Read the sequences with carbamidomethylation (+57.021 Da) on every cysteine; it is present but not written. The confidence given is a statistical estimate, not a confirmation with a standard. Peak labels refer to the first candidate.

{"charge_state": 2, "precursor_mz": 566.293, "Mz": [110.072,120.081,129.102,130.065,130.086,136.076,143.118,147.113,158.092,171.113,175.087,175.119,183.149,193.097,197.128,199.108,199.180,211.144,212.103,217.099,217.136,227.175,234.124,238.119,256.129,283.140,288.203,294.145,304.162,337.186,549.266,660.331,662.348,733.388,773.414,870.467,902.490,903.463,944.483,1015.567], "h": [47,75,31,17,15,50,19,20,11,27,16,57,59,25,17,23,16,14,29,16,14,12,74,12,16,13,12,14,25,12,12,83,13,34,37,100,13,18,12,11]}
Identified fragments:
- y1 +R, 175.119
- y2 +E, 304.162
- y6, 660.331
- y7 +I, 773.414
- y8 +P, 870.467
- y1-17, 158.092
- a2, 234.124
- internal IG-28, 143.118
- internal IG, 171.113
- internal PI-28, 183.149
- internal PI, 211.144
- imm. F, 120.081
Peptide: NFPIGGIEER
Conf.: 0.99
Next best: none close
Elemental formula: C50H78N14O16; Matched intensity: 52%; Bond coverage: 5 of 9; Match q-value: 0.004; Measured neutral mass: 1130.571 Da; Specificity: one end was not made by the enzyme; Stretches of unproven order: N1-F2, G5-E8

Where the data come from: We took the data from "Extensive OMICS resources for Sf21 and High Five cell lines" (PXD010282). Organisms in this study: Spodoptera frugiperda and Trichoplusia ni. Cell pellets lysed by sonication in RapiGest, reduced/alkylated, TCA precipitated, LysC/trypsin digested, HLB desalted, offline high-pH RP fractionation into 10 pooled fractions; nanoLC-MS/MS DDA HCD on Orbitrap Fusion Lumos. The sample: strain: Sf21; material: cells; extract: tryptic peptides, high pH reversed-phase prefractionated; method: MaxQuant Andromeda peak list, HCD FTMS. Enzyme: trypsin. These are deconvoluted peaks, so an ion of higher charge, the precursor included, can appear at its 1+ m/z.